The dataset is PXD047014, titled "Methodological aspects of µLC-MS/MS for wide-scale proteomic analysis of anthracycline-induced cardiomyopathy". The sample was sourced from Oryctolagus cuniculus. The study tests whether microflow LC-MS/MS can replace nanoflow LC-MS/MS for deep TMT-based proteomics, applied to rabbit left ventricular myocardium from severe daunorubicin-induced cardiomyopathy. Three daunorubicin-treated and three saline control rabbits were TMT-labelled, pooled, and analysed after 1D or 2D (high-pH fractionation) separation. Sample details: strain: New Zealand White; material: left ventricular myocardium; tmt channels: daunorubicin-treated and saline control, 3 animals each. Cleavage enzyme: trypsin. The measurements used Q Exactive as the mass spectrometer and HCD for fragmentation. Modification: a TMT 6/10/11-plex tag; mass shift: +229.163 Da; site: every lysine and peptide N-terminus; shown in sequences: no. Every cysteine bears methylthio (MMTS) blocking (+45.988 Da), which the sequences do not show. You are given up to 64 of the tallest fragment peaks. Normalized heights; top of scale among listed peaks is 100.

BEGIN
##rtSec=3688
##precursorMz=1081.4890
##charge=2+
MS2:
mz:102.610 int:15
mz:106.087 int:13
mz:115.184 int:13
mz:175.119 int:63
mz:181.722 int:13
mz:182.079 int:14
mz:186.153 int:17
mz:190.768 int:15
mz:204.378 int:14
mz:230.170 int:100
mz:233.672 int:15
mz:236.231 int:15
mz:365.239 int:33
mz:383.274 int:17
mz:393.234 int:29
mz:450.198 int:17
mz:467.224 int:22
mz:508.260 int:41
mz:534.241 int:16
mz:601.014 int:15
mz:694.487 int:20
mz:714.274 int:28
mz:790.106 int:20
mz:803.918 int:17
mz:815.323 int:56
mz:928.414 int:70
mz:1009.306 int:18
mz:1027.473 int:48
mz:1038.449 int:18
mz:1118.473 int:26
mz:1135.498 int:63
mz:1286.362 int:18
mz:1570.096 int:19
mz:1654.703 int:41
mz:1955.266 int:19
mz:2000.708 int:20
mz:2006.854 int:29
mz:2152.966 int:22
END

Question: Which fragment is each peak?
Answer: 175.119 y1, 467.224 y3, 1038.449 y9, 1135.498 y10, 1654.703 y15, 393.234 b1, 508.260 b2, 714.274 b4, 815.323 b5, 928.414 b6, 1027.473 b7, 450.198 y3-NH3, 1118.473 y10-NH3, 365.239 a1, 230.170 intact tag

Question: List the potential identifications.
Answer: YDGCTIVPGEQGAEYER (high, 99%)

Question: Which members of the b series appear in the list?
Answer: b1, b2, b4, b5, b6 and b7.

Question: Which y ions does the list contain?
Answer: y1, y3, y9, y10 and y15.